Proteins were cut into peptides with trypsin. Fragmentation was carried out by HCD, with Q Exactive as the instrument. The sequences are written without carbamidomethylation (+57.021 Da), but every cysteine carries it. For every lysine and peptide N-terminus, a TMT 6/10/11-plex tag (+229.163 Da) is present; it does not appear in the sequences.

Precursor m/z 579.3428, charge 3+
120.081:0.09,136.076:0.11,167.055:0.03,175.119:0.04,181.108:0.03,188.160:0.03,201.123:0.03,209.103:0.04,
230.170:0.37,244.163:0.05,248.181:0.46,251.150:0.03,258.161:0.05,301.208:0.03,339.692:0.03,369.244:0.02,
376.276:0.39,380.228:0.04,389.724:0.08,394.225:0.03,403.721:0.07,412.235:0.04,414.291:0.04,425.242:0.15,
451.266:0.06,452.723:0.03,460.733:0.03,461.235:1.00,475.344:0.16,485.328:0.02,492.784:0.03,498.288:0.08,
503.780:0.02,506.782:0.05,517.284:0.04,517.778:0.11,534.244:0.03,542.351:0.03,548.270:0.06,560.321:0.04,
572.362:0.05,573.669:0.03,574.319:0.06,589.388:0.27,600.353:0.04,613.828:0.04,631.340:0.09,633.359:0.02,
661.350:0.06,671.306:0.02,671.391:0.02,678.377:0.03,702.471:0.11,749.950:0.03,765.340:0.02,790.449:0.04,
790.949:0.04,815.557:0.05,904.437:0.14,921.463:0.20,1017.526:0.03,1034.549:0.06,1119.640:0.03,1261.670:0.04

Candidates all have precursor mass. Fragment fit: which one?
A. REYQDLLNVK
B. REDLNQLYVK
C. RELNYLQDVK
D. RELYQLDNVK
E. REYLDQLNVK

Which one? A, REYQDLLNVK.

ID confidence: 99%
Peak labels:
376.276 → y1
475.344 → y2
589.388 → y3
702.471 → y4
815.557 → y5
258.161 → b2++
678.377 → b3
339.692 → b3++
403.721 → b4++
921.463 → b5
461.235 → b5++
1034.549 → b6
517.778 → b6++
574.319 → b7++
1261.670 → b8
631.340 → b8++
572.362 → y3-NH3
498.288 → b2-NH3
661.350 → b3-NH3
904.437 → b5-NH3
452.723 → b5-NH3++
1017.526 → b6-NH3
573.669 → p-NH3+++
136.076 → immonium Y
230.170 → whole tag